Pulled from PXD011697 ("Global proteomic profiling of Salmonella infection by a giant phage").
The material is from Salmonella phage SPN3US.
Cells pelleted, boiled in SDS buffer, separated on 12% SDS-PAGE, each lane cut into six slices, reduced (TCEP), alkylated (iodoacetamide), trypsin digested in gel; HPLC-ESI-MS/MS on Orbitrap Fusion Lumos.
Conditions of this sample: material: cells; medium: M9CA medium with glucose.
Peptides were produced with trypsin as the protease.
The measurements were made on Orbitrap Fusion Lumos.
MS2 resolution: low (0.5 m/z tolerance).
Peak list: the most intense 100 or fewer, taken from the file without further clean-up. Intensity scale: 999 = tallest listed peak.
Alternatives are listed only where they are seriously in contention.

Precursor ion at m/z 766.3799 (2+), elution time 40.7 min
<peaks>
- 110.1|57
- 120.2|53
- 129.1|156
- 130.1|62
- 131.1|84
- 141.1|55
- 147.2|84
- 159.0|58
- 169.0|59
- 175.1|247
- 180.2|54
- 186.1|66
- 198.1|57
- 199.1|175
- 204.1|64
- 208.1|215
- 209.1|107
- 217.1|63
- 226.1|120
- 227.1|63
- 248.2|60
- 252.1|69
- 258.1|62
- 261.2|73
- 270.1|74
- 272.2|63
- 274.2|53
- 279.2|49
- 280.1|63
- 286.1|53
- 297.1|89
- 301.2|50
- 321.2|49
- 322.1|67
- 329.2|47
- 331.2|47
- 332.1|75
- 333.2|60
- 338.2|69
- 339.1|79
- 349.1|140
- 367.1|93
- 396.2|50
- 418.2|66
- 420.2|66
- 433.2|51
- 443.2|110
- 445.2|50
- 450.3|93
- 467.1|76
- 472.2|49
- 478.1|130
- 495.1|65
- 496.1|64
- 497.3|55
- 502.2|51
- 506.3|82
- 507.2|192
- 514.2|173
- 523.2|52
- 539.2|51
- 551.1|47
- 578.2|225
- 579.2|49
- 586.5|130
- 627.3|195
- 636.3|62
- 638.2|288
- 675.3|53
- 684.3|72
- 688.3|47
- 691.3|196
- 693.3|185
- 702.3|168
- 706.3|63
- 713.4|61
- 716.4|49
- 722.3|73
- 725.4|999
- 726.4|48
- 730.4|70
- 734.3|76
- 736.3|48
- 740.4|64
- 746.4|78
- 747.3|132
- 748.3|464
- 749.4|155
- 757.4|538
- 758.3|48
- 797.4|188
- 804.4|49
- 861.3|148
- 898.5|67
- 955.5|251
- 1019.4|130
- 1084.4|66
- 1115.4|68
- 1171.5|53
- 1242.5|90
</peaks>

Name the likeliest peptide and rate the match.
1. QPASEGTGIIAGGAM[Oxidation]R (confidence 99%)

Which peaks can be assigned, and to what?
- 175.1: y1+
- 322.1: y2+
- 450.3: y4+
- 507.2: y5+
- 578.2: y6+
- 691.3: y7+
- 804.4: y8+
- 861.3: y9+
- 1019.4: y11+
- 702.3: y15++
- 226.1: b2+
- 297.1: b3+
- 433.2: y4-NH3+
- 693.3: y15-H2O++
- 208.1: b2-H2O+
- 279.2: b3-H2O+
- 280.1: b3-NH3+
- 367.1: b4-NH3+
- 495.1: b5-H2O+
- 198.1: a2+
- 757.4: p-H2O++
- 579.2: y6+ isotope

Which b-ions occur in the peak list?
b2 and b3.

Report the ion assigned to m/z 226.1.
m/z: 226.1 | Ion: b2+ | Description: the first 2 residues (QP), charge 1+